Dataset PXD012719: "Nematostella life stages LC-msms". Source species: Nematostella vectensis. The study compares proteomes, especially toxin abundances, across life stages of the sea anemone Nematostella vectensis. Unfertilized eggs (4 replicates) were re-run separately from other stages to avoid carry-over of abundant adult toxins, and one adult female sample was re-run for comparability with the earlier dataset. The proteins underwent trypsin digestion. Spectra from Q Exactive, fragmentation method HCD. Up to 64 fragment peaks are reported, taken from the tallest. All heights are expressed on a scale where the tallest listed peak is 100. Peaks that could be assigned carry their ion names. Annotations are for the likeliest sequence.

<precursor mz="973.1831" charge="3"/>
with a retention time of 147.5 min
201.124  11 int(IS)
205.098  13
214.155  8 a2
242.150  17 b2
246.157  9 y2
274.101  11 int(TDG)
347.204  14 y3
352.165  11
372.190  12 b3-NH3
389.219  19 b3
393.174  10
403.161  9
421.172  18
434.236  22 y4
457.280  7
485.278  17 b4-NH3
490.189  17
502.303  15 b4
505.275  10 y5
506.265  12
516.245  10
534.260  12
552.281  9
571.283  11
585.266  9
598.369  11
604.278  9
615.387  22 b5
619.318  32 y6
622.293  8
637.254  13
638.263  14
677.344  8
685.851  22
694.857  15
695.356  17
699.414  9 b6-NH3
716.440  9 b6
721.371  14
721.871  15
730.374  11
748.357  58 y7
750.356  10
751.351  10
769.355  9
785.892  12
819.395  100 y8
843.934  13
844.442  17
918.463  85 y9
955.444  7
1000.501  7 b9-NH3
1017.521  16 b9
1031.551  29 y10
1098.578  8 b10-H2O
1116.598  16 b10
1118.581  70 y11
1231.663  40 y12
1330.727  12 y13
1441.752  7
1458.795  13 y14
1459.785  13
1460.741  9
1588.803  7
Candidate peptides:
1. QLFLLTDGEVGNTAQVISLVAENASTAR: 0.99
Modified residues: none | Chemical formula: C126H209N35O44 | Theoretical neutral mass: 2916.5193 Da | Error: +2.8 ppm | Matched intensity: 62% | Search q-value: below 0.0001 | Protein match: von Willebrand factor A domain-containing protein 5A (NEMVEDRAFT_v1g234280, A7RNW3) | Species: Nematostella vectensis | Residues the ladder does not order: Q1-L2, D7-E9, G11-A14, A27-R28